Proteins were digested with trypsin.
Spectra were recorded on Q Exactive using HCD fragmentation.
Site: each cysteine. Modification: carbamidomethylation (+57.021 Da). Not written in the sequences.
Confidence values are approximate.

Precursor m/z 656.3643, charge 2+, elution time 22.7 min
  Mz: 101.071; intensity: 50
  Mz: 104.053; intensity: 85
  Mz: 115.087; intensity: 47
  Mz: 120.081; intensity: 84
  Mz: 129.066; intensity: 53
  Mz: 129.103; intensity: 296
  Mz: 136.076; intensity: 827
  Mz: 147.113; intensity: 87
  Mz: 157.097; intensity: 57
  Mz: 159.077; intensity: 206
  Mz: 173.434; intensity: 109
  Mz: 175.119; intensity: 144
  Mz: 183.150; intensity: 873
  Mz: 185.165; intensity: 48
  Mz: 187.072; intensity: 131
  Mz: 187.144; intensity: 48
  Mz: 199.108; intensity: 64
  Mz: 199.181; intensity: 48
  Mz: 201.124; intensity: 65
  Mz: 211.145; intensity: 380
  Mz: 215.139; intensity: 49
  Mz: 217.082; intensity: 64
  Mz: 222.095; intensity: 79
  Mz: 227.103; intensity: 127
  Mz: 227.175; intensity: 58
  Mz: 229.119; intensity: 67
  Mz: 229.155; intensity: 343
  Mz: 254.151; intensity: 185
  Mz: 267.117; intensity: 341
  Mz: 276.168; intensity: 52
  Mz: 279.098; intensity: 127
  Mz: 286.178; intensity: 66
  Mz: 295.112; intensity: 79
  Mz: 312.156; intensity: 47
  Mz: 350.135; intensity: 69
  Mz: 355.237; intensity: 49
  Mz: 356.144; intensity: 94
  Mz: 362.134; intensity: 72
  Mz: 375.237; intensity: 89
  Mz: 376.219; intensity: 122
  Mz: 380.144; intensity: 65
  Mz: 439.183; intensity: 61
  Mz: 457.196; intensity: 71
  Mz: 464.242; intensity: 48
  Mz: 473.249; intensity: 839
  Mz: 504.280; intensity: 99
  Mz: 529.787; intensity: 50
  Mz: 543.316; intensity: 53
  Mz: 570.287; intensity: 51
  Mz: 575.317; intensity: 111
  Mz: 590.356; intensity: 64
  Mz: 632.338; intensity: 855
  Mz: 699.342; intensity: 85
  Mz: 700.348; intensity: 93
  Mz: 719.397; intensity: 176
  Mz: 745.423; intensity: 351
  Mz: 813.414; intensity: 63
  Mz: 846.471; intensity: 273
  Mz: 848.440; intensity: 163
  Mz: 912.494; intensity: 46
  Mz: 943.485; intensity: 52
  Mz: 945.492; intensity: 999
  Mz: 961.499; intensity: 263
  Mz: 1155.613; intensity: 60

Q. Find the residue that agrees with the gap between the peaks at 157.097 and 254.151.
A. The gap is 97.054, which matches proline (P), residue mass 97.053.

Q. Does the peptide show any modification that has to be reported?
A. None.

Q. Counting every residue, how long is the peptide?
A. 13 residues long.

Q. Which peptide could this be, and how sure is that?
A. GVPLPEETISAAK
ID confidence: 99%

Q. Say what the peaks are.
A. 945.492 -> y9; 473.249 -> y9^2+; 129.103 -> a2; 254.151 -> b3; 719.397 -> y7; 848.440 -> y8; 376.219 -> y4; 575.317 -> b6-H2O; 356.144 -> PEE internal; 147.113 -> y1; 457.196 -> PEET internal; 201.124 -> y2-NH3; 590.356 -> y6; 157.097 -> b2; 529.787 -> y10^2+; 464.242 -> y9-H2O^2+

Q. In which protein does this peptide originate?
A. 3-isopropylmalate dehydrogenase 2, chloroplastic (IMDH2, P93832), residues 92 to 104 (shared; other genes: 3).